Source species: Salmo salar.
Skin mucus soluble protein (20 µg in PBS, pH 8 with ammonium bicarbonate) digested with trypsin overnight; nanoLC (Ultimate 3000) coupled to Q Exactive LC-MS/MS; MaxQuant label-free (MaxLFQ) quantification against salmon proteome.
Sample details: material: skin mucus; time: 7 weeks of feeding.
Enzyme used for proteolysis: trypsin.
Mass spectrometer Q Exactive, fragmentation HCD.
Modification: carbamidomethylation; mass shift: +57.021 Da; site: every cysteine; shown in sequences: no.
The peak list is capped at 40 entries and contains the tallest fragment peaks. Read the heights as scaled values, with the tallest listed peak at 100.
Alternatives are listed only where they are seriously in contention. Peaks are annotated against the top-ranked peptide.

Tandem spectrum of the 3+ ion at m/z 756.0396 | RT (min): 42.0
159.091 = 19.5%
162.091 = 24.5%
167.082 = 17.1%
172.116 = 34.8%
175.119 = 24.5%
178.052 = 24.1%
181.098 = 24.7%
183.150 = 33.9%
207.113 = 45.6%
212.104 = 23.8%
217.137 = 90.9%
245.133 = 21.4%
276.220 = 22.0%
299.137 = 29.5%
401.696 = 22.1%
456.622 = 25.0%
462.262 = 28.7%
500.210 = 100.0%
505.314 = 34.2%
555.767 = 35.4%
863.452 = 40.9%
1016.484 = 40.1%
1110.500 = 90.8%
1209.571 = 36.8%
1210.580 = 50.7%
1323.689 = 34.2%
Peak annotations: 159.091 immonium W, 207.113 a2, 500.210 internal PNSSN, 505.314 y4, 555.767 y9(2+), 863.452 y7, 1016.484 y18(2+), 1110.500 y9, 1209.571 y10, 1210.580 y10 M+1
First choice: FSPNSSNPIIVSCGWDKMVK
How sure: 0.90
Molecular formula: C100H156N26O30S2 | Calculated monoisotopic mass: 2265.0922 Da | Error: +2.1 ppm | Explained intensity: 51% | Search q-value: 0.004 | Precursor neutral mass: 2265.097 Da | Order not shown by the fragments: F1-S2, P3-I10, S12-C13, G14-D16, K17-K20